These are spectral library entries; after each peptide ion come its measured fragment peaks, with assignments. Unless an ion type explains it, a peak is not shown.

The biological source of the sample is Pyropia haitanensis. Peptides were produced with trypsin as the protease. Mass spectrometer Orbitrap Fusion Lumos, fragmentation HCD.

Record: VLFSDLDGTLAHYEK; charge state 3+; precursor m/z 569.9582
147.112	0.10 "y1"
159.078	0.04 "int(GT)"
185.165	1.00 "a2"
201.123	0.16 "int(DL-CO)"
207.113	0.17 "int(FS-CO)"
213.160	0.40 "b2"
229.121	0.06 "int(DL)"
235.107	0.08 "int(FS)"
276.153	0.08 "y2"
316.151	0.07 "int(SDL)"
350.136	0.36 "int(FSD)"
439.224	0.17 "y3"
517.260	0.08 "y9 2+"
573.789	0.09 "y10 2+"
576.286	0.21 "y4"
631.306	0.12 "y11 2+"
647.327	0.25 "y5"
674.825	0.19 "y12 2+"
748.363	0.29 "y13 2+"
760.393	0.20 "y6"
861.449	0.10 "y7"
918.474	0.56 "y8"
1033.501	0.65 "y9"
1261.600	0.21 "y11"
1348.651	0.20 "y12"
Chance of being right: 99%